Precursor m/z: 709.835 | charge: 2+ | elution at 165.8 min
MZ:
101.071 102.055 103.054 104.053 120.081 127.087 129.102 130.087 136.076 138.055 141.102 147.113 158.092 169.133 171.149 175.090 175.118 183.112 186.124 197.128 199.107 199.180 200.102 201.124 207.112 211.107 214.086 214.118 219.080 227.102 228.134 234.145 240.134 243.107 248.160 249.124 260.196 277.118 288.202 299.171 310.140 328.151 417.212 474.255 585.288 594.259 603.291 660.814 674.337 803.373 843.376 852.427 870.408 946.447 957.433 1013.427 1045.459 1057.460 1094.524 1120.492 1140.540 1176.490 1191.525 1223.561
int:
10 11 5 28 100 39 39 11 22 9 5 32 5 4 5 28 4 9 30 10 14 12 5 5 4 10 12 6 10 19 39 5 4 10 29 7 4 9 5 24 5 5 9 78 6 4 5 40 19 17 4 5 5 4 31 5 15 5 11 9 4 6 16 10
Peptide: INAYSYLEC[+57.0215]SAK
Certainty: 0.99
Share of listed intensity explained: 27%
Protein: Uncharacterized protein (TRIADDRAFT_20369, B3RIM6)
Protein positions: 151-162
Neutral mass: 1417.655 Da
Residues the ladder does not order: I1-N2, Y6-L7, E8-A11
Labelled peaks: 102.055 [immonium E]; 129.102 [y1-H2O]; 130.087 [y1-NH3]; 136.076 [immonium Y]; 147.113 [y1]; 201.124 [y2-NH3]; 211.107 [b2-NH3]; 228.134 [b2]; 299.171 [b3]; 594.259 [y5]; 870.408 [y7]; 957.433 [y8]; 1120.492 [y9]; 1191.525 [y10]

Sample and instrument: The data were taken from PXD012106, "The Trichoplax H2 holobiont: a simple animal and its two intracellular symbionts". The sample was obtained from Trichoplax sp. H2. Experimental condition: material: whole animals. The protease here was trypsin. The instrument in this experiment was Q Exactive; ions were fragmented by HCD.